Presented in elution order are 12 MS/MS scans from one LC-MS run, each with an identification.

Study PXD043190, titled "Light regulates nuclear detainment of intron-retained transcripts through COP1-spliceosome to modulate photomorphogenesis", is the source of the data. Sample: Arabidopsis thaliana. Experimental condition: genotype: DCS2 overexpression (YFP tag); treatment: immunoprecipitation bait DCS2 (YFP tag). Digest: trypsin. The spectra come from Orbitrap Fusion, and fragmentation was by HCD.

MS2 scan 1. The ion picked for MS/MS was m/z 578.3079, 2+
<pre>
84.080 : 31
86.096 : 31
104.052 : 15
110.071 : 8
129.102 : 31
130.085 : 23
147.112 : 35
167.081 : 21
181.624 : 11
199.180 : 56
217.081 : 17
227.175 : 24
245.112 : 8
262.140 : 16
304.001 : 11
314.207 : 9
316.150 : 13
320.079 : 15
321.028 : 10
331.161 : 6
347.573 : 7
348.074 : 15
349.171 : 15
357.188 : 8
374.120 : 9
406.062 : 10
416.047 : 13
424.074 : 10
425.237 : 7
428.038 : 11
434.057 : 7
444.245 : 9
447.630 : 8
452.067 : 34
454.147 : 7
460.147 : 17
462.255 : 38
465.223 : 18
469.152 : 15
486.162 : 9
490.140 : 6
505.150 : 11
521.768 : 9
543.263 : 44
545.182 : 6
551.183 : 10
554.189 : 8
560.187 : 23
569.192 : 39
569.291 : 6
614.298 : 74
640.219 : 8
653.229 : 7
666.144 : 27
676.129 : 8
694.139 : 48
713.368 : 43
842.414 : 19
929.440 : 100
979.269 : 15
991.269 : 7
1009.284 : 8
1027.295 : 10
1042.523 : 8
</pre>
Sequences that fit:
#1 LLSEVAGSHSR: 99%
Elemental formula: C48H82N16O17
Order taken from the database: G7-R11
Fragment ions:
imm. L/I	86.096
imm. H	110.071
a2	199.180
b2	227.175
b3	314.207
internal SEV	316.150
y7++	357.188
b4-H2O	425.237
y9++	465.223
y10++	521.768
y5	543.263
y6	614.298
y7	713.368
y8	842.414
y9	929.440
y10	1042.523

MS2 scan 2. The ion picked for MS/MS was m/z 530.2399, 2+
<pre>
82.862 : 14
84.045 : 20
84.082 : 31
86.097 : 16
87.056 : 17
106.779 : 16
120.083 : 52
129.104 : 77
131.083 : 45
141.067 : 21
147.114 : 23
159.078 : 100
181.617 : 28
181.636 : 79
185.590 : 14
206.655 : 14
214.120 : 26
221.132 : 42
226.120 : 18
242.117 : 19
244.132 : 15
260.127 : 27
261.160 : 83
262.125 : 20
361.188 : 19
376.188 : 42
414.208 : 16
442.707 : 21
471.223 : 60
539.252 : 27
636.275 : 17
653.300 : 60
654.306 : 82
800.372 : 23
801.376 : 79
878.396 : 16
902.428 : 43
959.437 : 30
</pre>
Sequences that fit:
#1 TGTFNYDNK: 99%
Elemental formula: C46H66N12O17
Order taken from the database: T1-G2
Fragment ions:
imm. K-NH3	84.082
imm. N	87.056
imm. F	120.083
y1-H2O	129.104
a2	131.083
b2-H2O	141.067
y1	147.114
b2	159.078
b3-H2O	242.117
y2-NH3	244.132
b3	260.127
y2	261.160
internal FN	262.125
y3	376.188
y7-NH3++	442.707
y4	539.252
y5-NH3	636.275
y5	653.300
y6	800.372

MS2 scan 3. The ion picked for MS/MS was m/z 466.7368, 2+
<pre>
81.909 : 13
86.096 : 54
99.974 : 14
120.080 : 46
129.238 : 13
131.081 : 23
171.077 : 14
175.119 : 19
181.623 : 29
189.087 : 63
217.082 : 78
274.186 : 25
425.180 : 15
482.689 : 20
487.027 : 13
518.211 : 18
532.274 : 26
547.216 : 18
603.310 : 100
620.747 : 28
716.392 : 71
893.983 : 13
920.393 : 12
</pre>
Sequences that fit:
#1 SEIAEEVR: 98%
Elemental formula: C38H65N11O16
Order taken from the database: S1-E2
Fragment ions:
imm. L/I	86.096
y1	175.119
a2	189.087
b2	217.082
y2	274.186
y4	532.274
y5	603.310
y6	716.392

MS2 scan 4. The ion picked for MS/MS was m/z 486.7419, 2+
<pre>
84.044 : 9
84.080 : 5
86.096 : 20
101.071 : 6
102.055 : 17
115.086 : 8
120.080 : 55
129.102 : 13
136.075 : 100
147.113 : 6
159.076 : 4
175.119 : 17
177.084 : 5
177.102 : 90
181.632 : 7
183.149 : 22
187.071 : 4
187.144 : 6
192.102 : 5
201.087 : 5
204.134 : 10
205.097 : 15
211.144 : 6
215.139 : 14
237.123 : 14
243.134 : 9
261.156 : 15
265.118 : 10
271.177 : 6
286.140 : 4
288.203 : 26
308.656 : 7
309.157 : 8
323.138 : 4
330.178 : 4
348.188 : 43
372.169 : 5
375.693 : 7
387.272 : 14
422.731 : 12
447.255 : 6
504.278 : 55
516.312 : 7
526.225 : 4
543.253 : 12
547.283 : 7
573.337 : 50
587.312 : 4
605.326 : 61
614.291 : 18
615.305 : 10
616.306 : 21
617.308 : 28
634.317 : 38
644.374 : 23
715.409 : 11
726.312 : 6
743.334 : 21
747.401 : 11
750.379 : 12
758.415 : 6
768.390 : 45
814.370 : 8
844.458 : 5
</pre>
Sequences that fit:
#1 GFYTGVSGGK: 99%
Elemental formula: C44H65N11O14
Order taken from the database: G1-F2
Fragment ions:
imm. K-NH3	84.080
imm. F	120.080
y1-H2O	129.102
imm. Y	136.075
y1	147.113
internal TG	159.076
a2	177.102
y2	204.134
b2	205.097
internal YT-CO	237.123
y3	261.156
internal YT	265.118
y4-H2O	330.178
y4	348.188
y8-H2O++	375.693
y5	447.255
y6	504.278
b5	526.225
y7-H2O	587.312
y7	605.326
y8-H2O	750.379
y8	768.390

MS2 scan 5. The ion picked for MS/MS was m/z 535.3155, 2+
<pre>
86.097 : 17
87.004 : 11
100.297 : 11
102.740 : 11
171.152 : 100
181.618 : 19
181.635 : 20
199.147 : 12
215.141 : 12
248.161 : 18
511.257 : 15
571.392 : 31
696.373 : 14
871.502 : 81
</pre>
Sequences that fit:
#1 VVDANPLITK: 90%
Elemental formula: C48H84N12O15
Order taken from the database: D3-N5, P6-I8, T9-K10
Fragment ions:
imm. L/I	86.097
a2	171.152
b2	199.147
y2	248.161
y5	571.392
y8	871.502

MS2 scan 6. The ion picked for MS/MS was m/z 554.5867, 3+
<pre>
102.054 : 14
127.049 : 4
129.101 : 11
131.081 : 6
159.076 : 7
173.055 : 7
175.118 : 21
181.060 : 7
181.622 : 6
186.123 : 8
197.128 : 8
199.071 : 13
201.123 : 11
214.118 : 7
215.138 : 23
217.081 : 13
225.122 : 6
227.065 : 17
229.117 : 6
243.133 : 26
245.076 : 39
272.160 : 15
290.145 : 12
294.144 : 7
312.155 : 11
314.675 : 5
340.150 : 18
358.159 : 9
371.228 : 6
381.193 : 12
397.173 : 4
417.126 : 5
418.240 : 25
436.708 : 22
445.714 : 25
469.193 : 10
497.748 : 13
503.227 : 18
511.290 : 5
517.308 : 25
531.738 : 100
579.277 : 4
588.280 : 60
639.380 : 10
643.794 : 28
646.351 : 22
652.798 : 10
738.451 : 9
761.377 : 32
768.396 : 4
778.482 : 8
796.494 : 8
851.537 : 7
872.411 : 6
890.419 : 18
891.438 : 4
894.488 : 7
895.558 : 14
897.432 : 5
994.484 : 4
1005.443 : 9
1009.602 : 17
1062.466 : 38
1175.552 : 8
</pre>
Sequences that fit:
#1 EDLELGDEDEVKDR: 99%
Elemental formula: C67H108N18O31
Order taken from the database: E1-D2
Fragment ions:
a1	102.054
internal GD	173.055
y1	175.118
internal DL-CO	201.123
internal LE-CO	215.138
a2	217.081
internal LE-H2O	225.122
b2-H2O	227.065
internal DL	229.117
internal LE	243.133
b2	245.076
y2	290.145
y5-H2O++	314.675
b3-H2O	340.150
b3	358.159
y6++	381.193
internal GDED	417.126
y3	418.240
y7-H2O++	436.708
y7++	445.714
b4-H2O	469.193
y8++	503.227
y4	517.308
y9++	531.738
y10-H2O++	579.277
y10++	588.280
y11-H2O++	643.794
y5	646.351
y11++	652.798
y6	761.377
y7-H2O	872.411
y7	890.419
y8	1005.443
y9	1062.466
y10	1175.552

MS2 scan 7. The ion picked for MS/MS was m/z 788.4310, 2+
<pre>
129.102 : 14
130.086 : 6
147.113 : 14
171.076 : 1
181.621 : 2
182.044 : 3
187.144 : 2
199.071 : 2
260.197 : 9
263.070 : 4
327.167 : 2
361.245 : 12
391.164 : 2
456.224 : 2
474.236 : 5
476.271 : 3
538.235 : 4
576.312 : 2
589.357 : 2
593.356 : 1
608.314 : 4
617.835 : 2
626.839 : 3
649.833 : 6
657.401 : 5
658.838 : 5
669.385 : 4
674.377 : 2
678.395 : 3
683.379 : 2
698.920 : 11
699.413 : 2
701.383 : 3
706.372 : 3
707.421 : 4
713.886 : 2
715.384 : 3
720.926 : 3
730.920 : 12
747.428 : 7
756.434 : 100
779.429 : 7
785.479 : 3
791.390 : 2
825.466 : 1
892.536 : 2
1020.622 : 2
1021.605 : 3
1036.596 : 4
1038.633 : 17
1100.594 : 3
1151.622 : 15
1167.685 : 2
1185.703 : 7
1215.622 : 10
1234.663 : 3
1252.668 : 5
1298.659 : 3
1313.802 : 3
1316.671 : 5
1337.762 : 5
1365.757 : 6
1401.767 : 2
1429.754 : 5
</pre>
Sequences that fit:
#1 DM[+15.9949]KFPRPVLDTLK: 99%
Elemental formula: C71H118N18O20S
Protein: DEAD-box ATP-dependent RNA helicase 35 (RH35, Q9LU46)
Species: Arabidopsis thaliana
Order taken from the database: P5-R6, P7-V8
Fragment ions:
y1-H2O	129.102
y1-NH3	130.086
y1	147.113
b2-CH4SO	199.071
y2	260.197
b2	263.070
b3-CH4SO	327.167
y3	361.245
b3	391.164
b4-CH4SO	474.236
y4	476.271
b4	538.235
y5	589.357
y10++	593.356
b10++	608.314
b11-H2O++	649.833
y11++	657.401
b11++	658.838
internal PRPVLD	678.395
y12-CH4SO++	698.920
b12-H2O++	706.372
b12++	715.384
y12++	730.920
p-CH4SO++	756.434
p-H2O++	779.429
y7	785.479
b6	791.390
y9-H2O	1020.622
y9-NH3	1021.605
b9-CH4SO	1036.596
y9	1038.633
b9	1100.594
b10-CH4SO	1151.622
y10-H2O	1167.685
y10	1185.703
b10	1215.622
b11-CH4SO	1252.668
b11-H2O	1298.659
y11	1313.802
b11	1316.671
b12-CH4SO	1365.757
a12	1401.767
b12	1429.754

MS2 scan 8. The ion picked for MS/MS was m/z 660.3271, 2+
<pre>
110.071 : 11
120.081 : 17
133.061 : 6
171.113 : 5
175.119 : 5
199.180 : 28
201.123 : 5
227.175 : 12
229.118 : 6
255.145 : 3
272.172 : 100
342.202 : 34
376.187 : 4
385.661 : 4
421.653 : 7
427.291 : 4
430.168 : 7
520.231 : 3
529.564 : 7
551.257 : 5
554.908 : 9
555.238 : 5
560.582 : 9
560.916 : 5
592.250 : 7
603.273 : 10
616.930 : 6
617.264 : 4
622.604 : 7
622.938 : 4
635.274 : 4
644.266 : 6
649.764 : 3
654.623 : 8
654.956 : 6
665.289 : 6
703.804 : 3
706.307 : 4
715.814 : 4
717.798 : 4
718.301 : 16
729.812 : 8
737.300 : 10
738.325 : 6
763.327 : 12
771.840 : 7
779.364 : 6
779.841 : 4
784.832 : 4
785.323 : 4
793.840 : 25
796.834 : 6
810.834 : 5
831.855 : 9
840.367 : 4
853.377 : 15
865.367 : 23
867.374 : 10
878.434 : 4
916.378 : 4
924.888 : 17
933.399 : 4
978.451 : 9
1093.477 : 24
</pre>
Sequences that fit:
#1 LLDLFDSEDPR: 99%
Elemental formula: C58H90N14O21
Order taken from the database: S7-D9
Fragment ions:
imm. F	120.081
y1	175.119
a2	199.180
internal LD-CO	201.123
b2	227.175
internal LD	229.118
y2-NH3	255.145
y2	272.172
b3	342.202
internal DLF	376.187
y5	603.273
y6	718.301
y7	865.367
y8	978.451
y9	1093.477

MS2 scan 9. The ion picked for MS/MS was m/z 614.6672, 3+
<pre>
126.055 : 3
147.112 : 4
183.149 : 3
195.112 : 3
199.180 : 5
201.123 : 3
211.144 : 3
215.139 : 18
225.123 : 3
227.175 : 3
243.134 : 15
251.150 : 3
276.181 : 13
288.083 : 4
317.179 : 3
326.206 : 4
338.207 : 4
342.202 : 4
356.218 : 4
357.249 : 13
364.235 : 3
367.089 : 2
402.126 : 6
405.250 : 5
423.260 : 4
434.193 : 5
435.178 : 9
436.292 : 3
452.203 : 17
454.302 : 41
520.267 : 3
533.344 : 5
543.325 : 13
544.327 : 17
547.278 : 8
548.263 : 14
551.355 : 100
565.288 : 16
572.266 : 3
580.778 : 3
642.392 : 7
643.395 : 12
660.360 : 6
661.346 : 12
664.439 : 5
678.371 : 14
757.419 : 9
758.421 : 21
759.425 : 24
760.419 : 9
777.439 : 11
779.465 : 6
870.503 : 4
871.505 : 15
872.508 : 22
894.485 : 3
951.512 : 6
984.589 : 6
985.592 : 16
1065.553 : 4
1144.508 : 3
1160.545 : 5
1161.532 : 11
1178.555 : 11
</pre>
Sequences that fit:
#1 QWHIIVNGDDIPPPIK: 99%
Elemental formula: C86H132N22O23
Protein: DEAD-box ATP-dependent RNA helicase 35 (RH35, Q9LU46)
Species: Arabidopsis thaliana
Order taken from the database: Q1-H3, P14-I15
Fragment ions:
y1	147.112
internal IP-CO	183.149
internal PP	195.112
internal II-CO	199.180
internal IP	211.144
internal II	227.175
internal HI	251.150
y5++	276.181
internal GDD	288.083
y3	357.249
internal HII	364.235
internal NGDD	402.126
internal IPPP	405.250
b3-H2O	434.193
b3-NH3	435.178
y4-H2O	436.292
b3	452.203
y4	454.302
b4-H2O	547.278
b4-NH3	548.263
y5	551.355
b4	565.288
b10-H2O++	580.778
b5-H2O	660.360
b5-NH3	661.346
y6	664.439
b5	678.371
b6-H2O	759.425
b6-NH3	760.419
b6	777.439
y7	779.465
y8	894.485
y9	951.512
y10	1065.553
b10-H2O	1160.545
b10-NH3	1161.532
b10	1178.555
Probable co-eluting peptide: EIIIDVPLASR (2+, m/z 613.36): b2 243.134, b3 356.218, y5 543.325, y6 642.392, y7 757.419, y8 870.503

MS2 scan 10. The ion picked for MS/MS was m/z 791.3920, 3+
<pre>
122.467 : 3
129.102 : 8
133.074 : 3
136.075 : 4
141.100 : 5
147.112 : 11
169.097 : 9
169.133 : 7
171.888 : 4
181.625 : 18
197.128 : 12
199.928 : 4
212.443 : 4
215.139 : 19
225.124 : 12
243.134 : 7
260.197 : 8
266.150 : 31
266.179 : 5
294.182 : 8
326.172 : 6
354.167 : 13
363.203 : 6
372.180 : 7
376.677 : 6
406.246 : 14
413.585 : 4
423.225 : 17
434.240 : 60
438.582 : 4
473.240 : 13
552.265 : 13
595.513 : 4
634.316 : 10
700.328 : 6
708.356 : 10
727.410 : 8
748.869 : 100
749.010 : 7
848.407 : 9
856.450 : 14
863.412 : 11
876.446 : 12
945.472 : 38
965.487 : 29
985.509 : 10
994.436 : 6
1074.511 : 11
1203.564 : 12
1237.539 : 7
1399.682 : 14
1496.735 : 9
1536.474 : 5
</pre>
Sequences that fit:
#1 EIEAPPAPAPPVEEPVDMNEIK: 99%
Elemental formula: C105H166N24O36S
Order taken from the database: E1-I2, P5-A7, P8-A9, P11-V12, P15-D17, M18-E20
Fragment ions:
y1-H2O	129.102
y1	147.112
internal AP	169.097
internal PV-CO	169.133
internal PV	197.128
a2	215.139
b2-H2O	225.124
b2	243.134
y2	260.197
internal APP	266.150
internal PPV	294.182
internal PVE	326.172
b3-H2O	354.167
internal PPAP	363.203
b3	372.180
internal PPVE	423.225
internal PPAPA	434.240
y8++	473.240
internal PPVEE	552.265
y5	634.316
b7	708.356
y13++	748.869
b9	876.446
y8	945.472
y18++	965.487
y9	1074.511
y10	1203.564
y12	1399.682
y13	1496.735

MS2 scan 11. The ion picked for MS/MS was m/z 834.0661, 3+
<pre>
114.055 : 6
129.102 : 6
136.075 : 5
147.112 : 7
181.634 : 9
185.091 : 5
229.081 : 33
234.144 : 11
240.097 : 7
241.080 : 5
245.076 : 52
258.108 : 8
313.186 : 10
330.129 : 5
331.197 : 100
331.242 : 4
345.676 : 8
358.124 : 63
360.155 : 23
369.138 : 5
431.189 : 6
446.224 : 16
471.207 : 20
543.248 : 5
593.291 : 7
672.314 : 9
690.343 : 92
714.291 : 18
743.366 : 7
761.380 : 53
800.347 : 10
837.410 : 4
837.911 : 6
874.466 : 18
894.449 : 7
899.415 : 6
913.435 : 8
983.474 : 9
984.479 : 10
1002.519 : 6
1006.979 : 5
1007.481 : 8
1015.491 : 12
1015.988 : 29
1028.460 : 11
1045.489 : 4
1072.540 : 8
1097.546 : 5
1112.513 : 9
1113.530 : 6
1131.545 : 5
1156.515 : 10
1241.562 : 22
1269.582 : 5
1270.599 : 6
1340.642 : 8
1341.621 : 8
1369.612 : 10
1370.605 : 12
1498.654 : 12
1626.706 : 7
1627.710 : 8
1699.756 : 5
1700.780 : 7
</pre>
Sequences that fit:
#1 [+42.0106]-ADEINEIREEQEQLAPFDPSK: 99%
Elemental formula: C107H166N28O41
Order taken from the database: N5-E6
Fragment ions:
b1	114.055
y1-H2O	129.102
y1	147.112
internal PS	185.091
b2	229.081
y2	234.144
internal EQ-H2O	240.097
internal DE	245.076
internal EQ	258.108
y3-H2O	313.186
a3	330.129
y3	331.197
y6++	345.676
b3	358.124
internal PFD	360.155
internal APFD	431.189
y4	446.224
b4	471.207
internal REEQ	543.248
y5	593.291
y6	690.343
b6	714.291
y7-H2O	743.366
y7	761.380
y14++	837.410
y14++ iso1	837.911
y8	874.466
b8	983.474
b8 iso1	984.479
y9	1002.519
y17-NH3++	1006.979
y17-NH3++ iso1	1007.481
y17++	1015.491
y17++ iso1	1015.988
b9	1112.513
b10	1241.562
a11	1341.621
b11	1369.612
b11 iso1	1370.605
b12	1498.654
b13	1626.706
b13 iso1	1627.710

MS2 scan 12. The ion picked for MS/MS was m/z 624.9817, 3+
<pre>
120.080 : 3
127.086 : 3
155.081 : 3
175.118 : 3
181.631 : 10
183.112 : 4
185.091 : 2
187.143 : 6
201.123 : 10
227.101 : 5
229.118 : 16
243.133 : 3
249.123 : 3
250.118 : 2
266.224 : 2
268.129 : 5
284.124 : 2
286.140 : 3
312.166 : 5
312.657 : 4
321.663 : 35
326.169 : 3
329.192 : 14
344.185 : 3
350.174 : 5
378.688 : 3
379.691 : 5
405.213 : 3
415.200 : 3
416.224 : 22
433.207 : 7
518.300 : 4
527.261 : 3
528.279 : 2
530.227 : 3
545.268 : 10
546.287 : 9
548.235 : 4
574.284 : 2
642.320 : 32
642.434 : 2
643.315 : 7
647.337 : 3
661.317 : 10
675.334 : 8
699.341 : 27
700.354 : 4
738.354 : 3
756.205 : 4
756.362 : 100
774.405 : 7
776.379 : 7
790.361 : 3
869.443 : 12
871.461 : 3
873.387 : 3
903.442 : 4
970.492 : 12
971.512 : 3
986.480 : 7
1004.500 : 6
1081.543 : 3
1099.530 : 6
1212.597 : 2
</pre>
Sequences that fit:
#1 IDPSTFLETLGGPESPGR: 99%
Elemental formula: C82H129N21O29
Order taken from the database: I1-D2, S4-F6, P16-G17
Fragment ions:
imm. F	120.080
internal GP-CO	127.086
internal GP	155.081
y1	175.118
internal PS	185.091
a2	201.123
internal PE	227.101
b2	229.118
internal LE	243.133
internal TF	249.123
internal PST-H2O	268.129
internal GPE	284.124
internal PST	286.140
y3-NH3	312.166
y6-H2O++	312.657
y6++	321.663
b3	326.169
y3	329.192
y7++	350.174
y8++	378.688
y4	416.224
internal PSTF	433.207
y5-H2O	527.261
y5	545.268
internal PSTFL	546.287
y6	642.320
b6	661.317
internal PSTFLE	675.334
y7	699.341
y8-H2O	738.354
y8	756.362
b7	774.405
y9	869.443
b8	903.442
y10	970.492
b9-H2O	986.480
b9	1004.500
y11	1099.530